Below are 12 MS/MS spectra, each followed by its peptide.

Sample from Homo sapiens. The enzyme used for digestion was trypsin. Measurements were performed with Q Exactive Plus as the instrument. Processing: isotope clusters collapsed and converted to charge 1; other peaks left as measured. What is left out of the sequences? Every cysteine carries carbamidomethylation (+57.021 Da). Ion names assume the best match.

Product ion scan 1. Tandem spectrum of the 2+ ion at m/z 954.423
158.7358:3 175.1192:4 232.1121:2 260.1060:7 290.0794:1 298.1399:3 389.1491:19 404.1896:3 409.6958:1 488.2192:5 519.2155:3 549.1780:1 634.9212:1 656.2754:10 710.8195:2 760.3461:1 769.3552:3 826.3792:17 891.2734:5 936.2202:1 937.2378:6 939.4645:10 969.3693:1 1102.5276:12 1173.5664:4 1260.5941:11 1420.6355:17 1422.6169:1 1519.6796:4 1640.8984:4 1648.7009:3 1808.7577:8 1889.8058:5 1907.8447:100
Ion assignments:
- 175.1192: y1 +R
- 404.1896: y3 +ND
- 519.2155: y4 +D
- 656.2754: y5 +H
- 769.3552: y6 +L
- 826.3792: y7 +G
- 939.4645: y8 +L
- 1102.5276: y9 +Y
- 1173.5664: y10 +A
- 1260.5941: y11 +S
- 1420.6355: y12 +C
- 710.8195: y12++
- 1519.6796: y13 +V
- 760.3461: y13++
- 1808.7577: y15 +CE
- 260.1060: b2 +VC
- 389.1491: b3 +E
- 488.2192: b4 +V
- 969.3693: b8
- 232.1121: a2
- 1907.8447: precursor
- 290.0794: internal CE
- 549.1780: internal CEVC
Shortlist:
* VCEVCSAYLGLHDNDR - 0.99

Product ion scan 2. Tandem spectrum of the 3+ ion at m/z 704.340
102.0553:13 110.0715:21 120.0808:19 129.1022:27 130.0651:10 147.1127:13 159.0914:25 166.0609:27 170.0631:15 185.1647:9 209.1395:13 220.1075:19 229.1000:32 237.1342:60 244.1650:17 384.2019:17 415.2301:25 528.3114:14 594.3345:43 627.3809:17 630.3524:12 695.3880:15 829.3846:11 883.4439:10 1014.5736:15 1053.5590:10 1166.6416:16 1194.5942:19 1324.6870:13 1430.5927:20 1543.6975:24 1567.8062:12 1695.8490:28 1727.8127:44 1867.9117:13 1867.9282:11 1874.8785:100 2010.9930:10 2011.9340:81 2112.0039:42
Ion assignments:
- 147.1127: y1 +K
- 1430.5927: y11
- 1543.6975: y12 +L
- 1727.8127: y14 +AL
- 1874.8785: y15 +F
- 2011.9340: y16 +H
- 237.1342: b2 +VH
- 384.2019: b3 +F
- 129.1022: y1-H2O
- 209.1395: a2
- 102.0553: imm E
- 110.0715: imm H
- 120.0808: imm F
- 159.0914: imm W
Shortlist:
* VHFALLGTWDEKMECFK - 0.90

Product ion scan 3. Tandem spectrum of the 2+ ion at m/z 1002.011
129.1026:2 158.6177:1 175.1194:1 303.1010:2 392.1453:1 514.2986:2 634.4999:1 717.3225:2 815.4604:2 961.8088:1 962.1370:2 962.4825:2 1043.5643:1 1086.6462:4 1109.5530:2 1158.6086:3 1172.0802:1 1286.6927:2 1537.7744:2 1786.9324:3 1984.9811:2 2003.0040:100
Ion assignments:
- 175.1194: y1 +R
- 514.2986: y4 +PEL
- 815.4604: y7 +ITS
- 1043.5643: y9 +LD
- 1158.6086: y10 +D
- 1286.6927: y11 +K
- 1786.9324: y15
- 717.3225: b6
- 2003.0040: precursor
Shortlist:
* SESWNLKDLDITSPELR - 0.90

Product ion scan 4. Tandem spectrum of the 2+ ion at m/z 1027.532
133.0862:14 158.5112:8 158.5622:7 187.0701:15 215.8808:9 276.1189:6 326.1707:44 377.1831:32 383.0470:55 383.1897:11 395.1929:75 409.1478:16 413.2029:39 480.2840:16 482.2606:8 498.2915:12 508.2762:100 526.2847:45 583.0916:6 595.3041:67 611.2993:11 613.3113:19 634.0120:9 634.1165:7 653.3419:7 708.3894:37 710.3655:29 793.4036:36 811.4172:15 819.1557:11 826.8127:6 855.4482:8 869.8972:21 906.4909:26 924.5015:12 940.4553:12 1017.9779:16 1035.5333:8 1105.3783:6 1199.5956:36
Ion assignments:
- 276.1189: y3 +ADA
- 1199.5956: y12
- 326.1707: b3 +(pyro)-QIT
- 413.2029: b4 +S
- 526.2847: b5 +I
- 613.3113: b6 +S
- 855.4482: b8 +IE
- 187.0701: y2-H2O
- 395.1929: b4-H2O
- 508.2762: b5-H2O
- 595.3041: b6-H2O
- 708.3894: b7-H2O
- 498.2915: a5
- 383.1897: internal EPGV
- 482.2606: internal PGVEV
- 611.2993: internal PGVEVE
Shortlist:
* (pyro)-QITSISIEPGVEVEVTIADA - 0.90

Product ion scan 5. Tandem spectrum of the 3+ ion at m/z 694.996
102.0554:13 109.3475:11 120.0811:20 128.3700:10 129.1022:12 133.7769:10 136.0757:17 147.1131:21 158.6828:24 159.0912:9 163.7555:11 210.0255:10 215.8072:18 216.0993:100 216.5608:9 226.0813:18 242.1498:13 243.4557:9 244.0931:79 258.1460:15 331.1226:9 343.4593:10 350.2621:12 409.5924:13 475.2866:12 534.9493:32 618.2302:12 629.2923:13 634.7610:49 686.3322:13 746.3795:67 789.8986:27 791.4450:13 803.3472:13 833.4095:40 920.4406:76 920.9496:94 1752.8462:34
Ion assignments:
- 147.1131: y1 +K
- 475.2866: y4 +SLQ
- 746.3795: y12++
- 789.8986: y13++ +S
- 833.4095: y14++ +S
- 1752.8462: y15 +S
- 920.4406: y16++ +S
- 244.0931: b2 +NE
- 331.1226: b3 +S
- 129.1022: y1-H2O
- 258.1460: y2-NH3
- 226.0813: b2-H2O
- 216.0993: a2
- 242.1498: internal LQ
- 102.0554: imm E
- 120.0811: imm F
- 136.0757: imm Y
- 920.9496: y16++ isotope
Shortlist:
* NESSSSVQNYFHLDSLQK - 0.90

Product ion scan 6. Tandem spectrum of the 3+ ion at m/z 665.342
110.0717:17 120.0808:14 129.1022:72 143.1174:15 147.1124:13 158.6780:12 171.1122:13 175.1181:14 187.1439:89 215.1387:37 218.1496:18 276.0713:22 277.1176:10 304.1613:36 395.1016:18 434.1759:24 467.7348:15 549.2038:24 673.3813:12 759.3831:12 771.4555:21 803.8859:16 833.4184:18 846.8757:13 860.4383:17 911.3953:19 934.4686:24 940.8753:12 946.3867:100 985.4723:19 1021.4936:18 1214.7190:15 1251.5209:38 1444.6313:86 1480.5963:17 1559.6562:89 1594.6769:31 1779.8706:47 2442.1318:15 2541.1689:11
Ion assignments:
- 147.1124: y1 +K
- 218.1496: y2 +A
- 673.3813: y6
- 833.4184: y7 +C
- 934.4686: y8 +T
- 467.7348: y8++
- 1021.4936: y9 +S
- 1779.8706: y16
- 215.1387: b2 +TL
- 860.4383: b8
- 129.1022: y1-H2O
- 187.1439: a2
Shortlist:
* TLSSKVEDLSTCNDLIAK - 0.90

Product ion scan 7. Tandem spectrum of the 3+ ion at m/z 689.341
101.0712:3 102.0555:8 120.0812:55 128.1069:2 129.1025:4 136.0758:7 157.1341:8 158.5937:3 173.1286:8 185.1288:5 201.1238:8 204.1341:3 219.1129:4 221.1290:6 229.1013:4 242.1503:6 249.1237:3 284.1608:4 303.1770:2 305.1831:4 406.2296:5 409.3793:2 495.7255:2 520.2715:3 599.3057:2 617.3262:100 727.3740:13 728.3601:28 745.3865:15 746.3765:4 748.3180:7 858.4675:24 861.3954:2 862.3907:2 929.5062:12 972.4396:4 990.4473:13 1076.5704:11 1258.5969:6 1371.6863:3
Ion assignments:
- 204.1341: y2 +GK
- 305.1831: y3 +T
- 406.2296: y4 +T
- 520.2715: y5 +N
- 617.3262: y6 +P
- 745.3865: y7 +Q
- 858.4675: y8 +I
- 929.5062: y9 +A
- 1076.5704: y10 +F
- 201.1238: b2 +VT
- 748.3180: b7
- 861.3954: b8 +L
- 990.4473: b9 +E
- 129.1025: y1-H2O
- 727.3740: y7-H2O
- 728.3601: y7-NH3
- 284.1608: b3-H2O
- 972.4396: b9-H2O
- 173.1286: a2
- 157.1341: internal AI-CO
- 185.1288: internal AI
- 219.1129: internal FA
- 242.1503: internal IQ
- 101.0712: imm Q
- 102.0555: imm E
- 120.0812: imm F
Shortlist:
* VTTMDAELEFAIQPNTTGK - 0.99

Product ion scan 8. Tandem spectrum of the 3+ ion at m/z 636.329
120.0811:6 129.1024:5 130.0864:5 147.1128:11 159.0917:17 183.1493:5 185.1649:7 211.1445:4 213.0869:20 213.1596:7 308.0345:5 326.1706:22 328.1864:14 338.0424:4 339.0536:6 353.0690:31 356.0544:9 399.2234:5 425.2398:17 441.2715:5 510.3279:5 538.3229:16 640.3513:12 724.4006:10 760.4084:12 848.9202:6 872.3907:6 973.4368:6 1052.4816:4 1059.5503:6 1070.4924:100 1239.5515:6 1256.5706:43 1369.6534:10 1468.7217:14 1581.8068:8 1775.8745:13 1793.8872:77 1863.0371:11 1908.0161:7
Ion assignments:
- 147.1128: y1 +K
- 872.3907: y7
- 973.4368: y8 +T
- 1070.4924: y9 +P
- 1256.5706: y10 +W
- 1369.6534: y11 +L
- 1468.7217: y12 +V
- 1581.8068: y13 +I
- 848.9202: y14++ +D
- 1793.8872: y15 +P
- 211.1445: b2 +IP
- 326.1706: b3 +D
- 538.3229: b5 +IV
- 129.1024: y1-H2O
- 130.0864: y1-NH3
- 1052.4816: y9-H2O
- 1239.5515: y10-NH3
- 1775.8745: y15-H2O
- 183.1493: a2
- 510.3279: a5
- 185.1649: internal IV-CO
- 213.0869: internal PD
- 213.1596: internal IV
- 328.1864: internal DIV
- 425.2398: internal PDIV
- 441.2715: internal DIVL
- 724.4006: internal PDIVLW
- 159.0917: imm W
Shortlist:
* IPDIVLWPTCHDDVVK - 0.99

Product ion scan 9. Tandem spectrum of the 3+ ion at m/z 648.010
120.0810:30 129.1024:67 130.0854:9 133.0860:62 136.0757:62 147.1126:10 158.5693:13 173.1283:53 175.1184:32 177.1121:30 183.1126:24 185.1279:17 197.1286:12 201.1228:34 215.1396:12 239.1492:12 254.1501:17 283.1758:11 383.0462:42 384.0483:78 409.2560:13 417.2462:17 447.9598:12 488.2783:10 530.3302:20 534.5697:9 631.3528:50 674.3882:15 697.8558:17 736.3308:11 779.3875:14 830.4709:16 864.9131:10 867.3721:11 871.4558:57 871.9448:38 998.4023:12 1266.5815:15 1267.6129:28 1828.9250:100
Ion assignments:
- 175.1184: y1 +R
- 417.2462: y3 +LE
- 530.3302: y4 +I
- 697.8558: y11++
- 779.3875: y12++ +Y
- 871.4558: y14++ +AL
- 1828.9250: y15 +S
- 201.1228: b2 +LS
- 183.1126: b2-H2O
- 254.1501: b3-H2O
- 173.1283: a2
- 185.1279: internal AL
- 136.0757: imm Y
Shortlist:
* LSALYKLESDYEILER - 0.90

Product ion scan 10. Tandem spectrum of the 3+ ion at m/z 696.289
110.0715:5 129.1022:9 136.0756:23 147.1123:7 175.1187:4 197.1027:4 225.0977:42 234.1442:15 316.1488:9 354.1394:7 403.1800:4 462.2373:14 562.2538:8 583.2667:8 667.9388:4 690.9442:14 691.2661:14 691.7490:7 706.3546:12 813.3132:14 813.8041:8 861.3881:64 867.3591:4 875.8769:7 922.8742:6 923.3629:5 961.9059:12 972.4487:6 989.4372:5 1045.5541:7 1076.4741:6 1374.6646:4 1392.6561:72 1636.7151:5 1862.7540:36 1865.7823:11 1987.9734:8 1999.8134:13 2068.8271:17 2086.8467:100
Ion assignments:
- 147.1123: y1 +K
- 234.1442: y2 +S
- 462.2373: y4 +PM
- 706.3546: y6 +PF
- 972.4487: y8 +HE
- 867.3591: y14++
- 1862.7540: y15 +E
- 1999.8134: y16 +H
- 225.0977: b2 +SH
- 354.1394: b3 +E
- 813.3132: b13++
- 129.1022: y1-H2O
- 922.8742: y15-H2O++
- 923.3629: y15-NH3++
- 197.1027: a2
- 2086.8467: precursor
- 110.0715: imm H
Shortlist:
* SHENCNQNMHEPFPMSK - 0.99

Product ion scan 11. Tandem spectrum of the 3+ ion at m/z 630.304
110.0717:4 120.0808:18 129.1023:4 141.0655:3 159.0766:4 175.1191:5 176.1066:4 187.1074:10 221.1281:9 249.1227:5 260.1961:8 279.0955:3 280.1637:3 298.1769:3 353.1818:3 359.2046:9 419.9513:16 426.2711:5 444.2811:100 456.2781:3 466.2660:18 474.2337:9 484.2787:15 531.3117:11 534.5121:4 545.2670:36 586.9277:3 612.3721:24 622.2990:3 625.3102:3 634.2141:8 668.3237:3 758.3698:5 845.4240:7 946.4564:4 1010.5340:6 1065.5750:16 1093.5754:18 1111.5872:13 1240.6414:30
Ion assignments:
- 175.1191: y1 +R
- 359.2046: y3 +SP
- 474.2337: y4 +D
- 545.2670: y5 +A
- 758.3698: y7 +NV
- 845.4240: y8 +S
- 946.4564: y9 +T
- 159.0766: b2 +GT
- 141.0655: b2-H2O
Shortlist:
* GTENGVNGTLTSNVADSPR - 0.90

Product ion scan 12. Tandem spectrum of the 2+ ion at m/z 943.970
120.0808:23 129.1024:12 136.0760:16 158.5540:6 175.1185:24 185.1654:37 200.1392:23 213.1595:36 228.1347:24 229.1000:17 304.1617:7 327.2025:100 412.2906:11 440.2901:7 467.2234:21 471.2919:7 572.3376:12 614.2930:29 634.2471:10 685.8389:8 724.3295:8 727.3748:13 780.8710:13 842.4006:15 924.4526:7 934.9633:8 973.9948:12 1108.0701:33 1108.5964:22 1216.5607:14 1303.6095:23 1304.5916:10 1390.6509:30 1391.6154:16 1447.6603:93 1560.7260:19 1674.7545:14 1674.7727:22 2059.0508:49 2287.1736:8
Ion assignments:
- 175.1185: y1 +R
- 1447.6603: y11
- 724.3295: y11++
- 1560.7260: y12 +L
- 780.8710: y12++
- 228.1347: b2 +VQ
- 327.2025: b3 +V
- 440.2901: b4 +L
- 200.1392: a2
- 412.2906: a4
- 934.9633: precursor-H2O++
- 120.0808: imm F
Shortlist:
* VQVLFHIMGRDWDDR - 0.90